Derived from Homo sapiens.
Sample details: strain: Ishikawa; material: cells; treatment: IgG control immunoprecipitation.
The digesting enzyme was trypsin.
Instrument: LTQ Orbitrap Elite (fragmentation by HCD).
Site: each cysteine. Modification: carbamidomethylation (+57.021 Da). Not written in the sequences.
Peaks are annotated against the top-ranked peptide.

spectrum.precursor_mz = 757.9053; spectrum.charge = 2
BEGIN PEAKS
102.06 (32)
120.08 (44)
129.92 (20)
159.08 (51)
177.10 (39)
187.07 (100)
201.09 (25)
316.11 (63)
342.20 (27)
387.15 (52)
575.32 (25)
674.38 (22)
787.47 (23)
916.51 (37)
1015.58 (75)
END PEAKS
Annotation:
mz,ion
575.32,y(5)
674.38,y(6)
787.47,y(7)
916.51,y(8)
1015.58,y(9)
187.07,b(2)
316.11,b(3)
387.15,b(4)
159.08,a(2)
201.09,int. EA
342.20,int. IVE
102.06,imm. E
Assignment: GEEAIVELVENGKK
How sure: 99%
Chemical formula: C65H111N17O24; Theoretical neutral mass: 1513.7988 Da; Precursor error: -1.8 ppm; Matched intensity: 84%; Backbone bonds with an ion: 8 of 13; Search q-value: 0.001; Source protein: Myosin-9 (MYH9, P35579); Residues: 51-64; Taxon: Homo sapiens; Observed mass: 1513.796 Da; Cleavage: one end was not made by the enzyme; Order not fixed by the main ion series: G1-E2, E10-K14